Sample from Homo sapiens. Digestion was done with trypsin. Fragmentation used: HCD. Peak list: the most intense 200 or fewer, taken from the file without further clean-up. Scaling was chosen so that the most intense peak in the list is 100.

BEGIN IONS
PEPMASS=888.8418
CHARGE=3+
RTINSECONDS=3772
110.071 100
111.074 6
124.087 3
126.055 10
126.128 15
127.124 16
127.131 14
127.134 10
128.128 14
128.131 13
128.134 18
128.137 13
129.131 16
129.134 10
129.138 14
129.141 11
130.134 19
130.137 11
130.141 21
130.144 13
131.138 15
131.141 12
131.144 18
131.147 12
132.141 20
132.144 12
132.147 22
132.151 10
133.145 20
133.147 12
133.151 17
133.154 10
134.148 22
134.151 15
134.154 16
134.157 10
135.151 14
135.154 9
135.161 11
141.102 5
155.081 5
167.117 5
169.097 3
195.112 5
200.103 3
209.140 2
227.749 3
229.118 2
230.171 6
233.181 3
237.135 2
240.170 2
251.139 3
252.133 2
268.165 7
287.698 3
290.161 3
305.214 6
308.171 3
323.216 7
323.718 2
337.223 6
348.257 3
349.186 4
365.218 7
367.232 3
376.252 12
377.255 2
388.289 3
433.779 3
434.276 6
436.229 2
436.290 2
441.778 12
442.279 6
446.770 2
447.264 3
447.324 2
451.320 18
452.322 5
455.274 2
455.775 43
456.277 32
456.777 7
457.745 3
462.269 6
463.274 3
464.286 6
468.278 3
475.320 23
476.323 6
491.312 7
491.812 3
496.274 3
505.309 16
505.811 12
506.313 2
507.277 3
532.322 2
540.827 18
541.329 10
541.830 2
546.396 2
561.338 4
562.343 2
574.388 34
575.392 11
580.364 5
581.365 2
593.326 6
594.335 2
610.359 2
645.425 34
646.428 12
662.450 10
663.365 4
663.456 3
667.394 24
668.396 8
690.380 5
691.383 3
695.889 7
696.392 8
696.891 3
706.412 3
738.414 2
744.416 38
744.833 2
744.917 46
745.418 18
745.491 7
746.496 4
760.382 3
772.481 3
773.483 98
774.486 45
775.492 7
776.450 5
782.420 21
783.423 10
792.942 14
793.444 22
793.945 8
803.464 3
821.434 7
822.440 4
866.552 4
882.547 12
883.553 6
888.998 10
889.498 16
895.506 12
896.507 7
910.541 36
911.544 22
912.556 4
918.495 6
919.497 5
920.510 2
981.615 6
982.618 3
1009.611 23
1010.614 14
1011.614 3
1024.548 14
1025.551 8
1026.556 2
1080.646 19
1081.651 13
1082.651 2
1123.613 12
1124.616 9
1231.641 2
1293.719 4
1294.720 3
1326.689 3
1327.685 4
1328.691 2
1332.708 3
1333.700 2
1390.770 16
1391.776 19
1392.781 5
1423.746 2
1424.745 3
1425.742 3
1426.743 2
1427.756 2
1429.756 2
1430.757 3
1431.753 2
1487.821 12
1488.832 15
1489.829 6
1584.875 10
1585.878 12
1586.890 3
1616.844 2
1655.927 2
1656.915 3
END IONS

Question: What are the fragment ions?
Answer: 110.071 [immonium H], 111.074 [immonium H isotope], 126.128 [reporter ion], 127.124 [reporter ion], 127.131 [reporter ion], 127.134 [reporter ion], 128.128 [reporter ion], 128.131 [reporter ion], 128.134 [reporter ion], 128.137 [reporter ion], 129.131 [reporter ion], 129.134 [reporter ion], 129.138 [reporter ion], 129.141 [reporter ion], 130.134 [reporter ion], 130.137 [reporter ion], 130.141 [reporter ion], 130.144 [reporter ion], 131.138 [reporter ion], 131.141 [reporter ion], 131.144 [reporter ion], 131.147 [reporter ion], 132.141 [reporter ion], 132.144 [reporter ion], 132.147 [reporter ion], 132.151 [reporter ion], 133.145 [reporter ion], 133.147 [reporter ion], 133.151 [reporter ion], 133.154 [reporter ion], 134.148 [reporter ion], 134.151 [reporter ion], 134.154 [reporter ion], 134.157 [reporter ion], 135.151 [reporter ion], 135.154 [reporter ion], 135.161 [reporter ion], 141.102 [int. AP-CO], 155.081 [int. PG], 167.117 [int. PP-CO], 169.097 [int. AP], 195.112 [int. PP], 200.103 [int. AQ], 209.140 [int. HV-CO], 229.118 [int. VE], 237.135 [int. HV], 252.133 [int. PPG], 268.165 [int. VAP], 305.214 [whole tag], 308.171 [int. HVA], 348.257 [a(1)+], 349.186 [int. PPPG], 365.218 [int. VAPP], 367.232 [int. PGIV], 376.252 [b(1)+], 377.255 [b(1)+ isotope], 436.229 [int. VAQH], 446.770 [b(6)-H2O++], 447.264 [b(6)-NH3++], 447.324 [a(2)+], 451.320 [y(1)+], 452.322 [y(1)+ isotope], 455.775 [b(6)++], 456.277 [b(6)++ isotope], 456.777 [b(6)++ 2nd isotope], 462.269 [int. PPPGI], 463.274 [int. PPPGI isotope], 464.286 [int. PPGIV], 475.320 [b(2)+], 476.323 [b(2)+ isotope], 496.274 [int. PGIVE], 505.309 [b(7)++], 505.811 [b(7)++ isotope], 506.313 [b(7)++ 2nd isotope], 540.827 [b(8)++], 541.329 [b(8)++ isotope], 541.830 [b(8)++ 2nd isotope], 546.396 [a(3)+], 561.338 [int. PPPGIV], 562.343 [int. PPPGIV isotope], 574.388 [b(3)+], 575.392 [b(3)+ isotope], 580.364 [y(2)+], 581.365 [y(2)+ isotope], 593.326 [int. PPGIVE], 594.335 [int. PPGIVE isotope], 645.425 [b(4)+], 646.428 [b(4)+ isotope], 667.394 [y(3)+], 668.396 [y(3)+ isotope], 695.889 [y(10)++], 696.392 [y(10)++ isotope], 696.891 [y(10)++ 2nd isotope], 744.416 [y(11)++], 744.917 [y(11)++ isotope], 745.418 [y(11)++ 2nd isotope], 745.491 [a(5)+], 746.496 [a(5)+ isotope], 773.483 [b(5)+], 774.486 [b(5)+ isotope], 775.492 [b(5)+ 2nd isotope], 782.420 [y(4)+], 783.423 [y(4)+ isotope], 792.942 [y(12)++], 793.444 [y(12)++ isotope], 793.945 [y(12)++ 2nd isotope], 882.547 [a(6)+], 883.553 [a(6)+ isotope], 895.506 [y(5)+], 896.507 [y(5)+ isotope], 910.541 [b(6)+], 911.544 [b(6)+ isotope], 981.615 [a(7)+], 982.618 [a(7)+ isotope], 1009.611 [b(7)+], 1010.614 [b(7)+ isotope], 1011.614 [b(7)+ 2nd isotope], 1024.548 [y(6)+], 1025.551 [y(6)+ isotope], 1026.556 [y(6)+ 2nd isotope], 1080.646 [b(8)+], 1081.651 [b(8)+ isotope], 1082.651 [b(8)+ 2nd isotope], 1123.613 [y(7)+], 1124.616 [y(7)+ isotope], 1293.719 [y(9)+], 1294.720 [y(9)+ isotope], 1390.770 [y(10)+], 1391.776 [y(10)+ isotope], 1392.781 [y(10)+ 2nd isotope], 1487.821 [y(11)+], 1488.832 [y(11)+ isotope], 1489.829 [y(11)+ 2nd isotope], 1584.875 [y(12)+], 1585.878 [y(12)+ isotope], 1586.890 [y(12)+ 2nd isotope], 1655.927 [y(13)+]

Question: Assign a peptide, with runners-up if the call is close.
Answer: [TMTpro]-AVVAQHVAPPPGIVEIDSEK[TMTpro]
Estimated probability: 99%